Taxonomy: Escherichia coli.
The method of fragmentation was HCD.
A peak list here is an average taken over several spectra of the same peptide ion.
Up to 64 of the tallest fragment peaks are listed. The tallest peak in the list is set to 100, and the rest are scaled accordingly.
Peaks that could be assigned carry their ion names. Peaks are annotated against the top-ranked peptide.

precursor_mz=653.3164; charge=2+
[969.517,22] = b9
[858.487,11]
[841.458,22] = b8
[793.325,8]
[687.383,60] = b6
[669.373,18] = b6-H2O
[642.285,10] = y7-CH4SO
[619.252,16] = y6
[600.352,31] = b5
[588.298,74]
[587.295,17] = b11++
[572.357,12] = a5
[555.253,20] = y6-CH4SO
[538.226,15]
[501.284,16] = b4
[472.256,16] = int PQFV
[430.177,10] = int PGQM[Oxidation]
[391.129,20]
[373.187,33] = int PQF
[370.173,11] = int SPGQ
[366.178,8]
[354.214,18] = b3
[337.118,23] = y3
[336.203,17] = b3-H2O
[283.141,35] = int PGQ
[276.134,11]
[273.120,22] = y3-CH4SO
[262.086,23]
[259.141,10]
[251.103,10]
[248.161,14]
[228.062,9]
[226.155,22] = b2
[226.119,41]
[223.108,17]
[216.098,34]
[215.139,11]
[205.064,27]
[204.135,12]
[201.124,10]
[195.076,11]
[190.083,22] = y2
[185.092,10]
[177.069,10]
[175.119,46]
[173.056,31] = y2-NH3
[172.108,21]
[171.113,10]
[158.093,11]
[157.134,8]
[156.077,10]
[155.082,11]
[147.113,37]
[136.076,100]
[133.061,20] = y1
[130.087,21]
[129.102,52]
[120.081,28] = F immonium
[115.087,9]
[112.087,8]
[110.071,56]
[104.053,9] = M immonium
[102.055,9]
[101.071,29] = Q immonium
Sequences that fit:
- KPQFVSPGQM[Oxidation]GN | high, 99%
Modifications: oxidation on M10
Formula: C56H88N16O18S
Intensity explained: 42%
Backbone bonds with an ion: 9 of 11
Order not shown by the fragments: K1-P2, P7-G8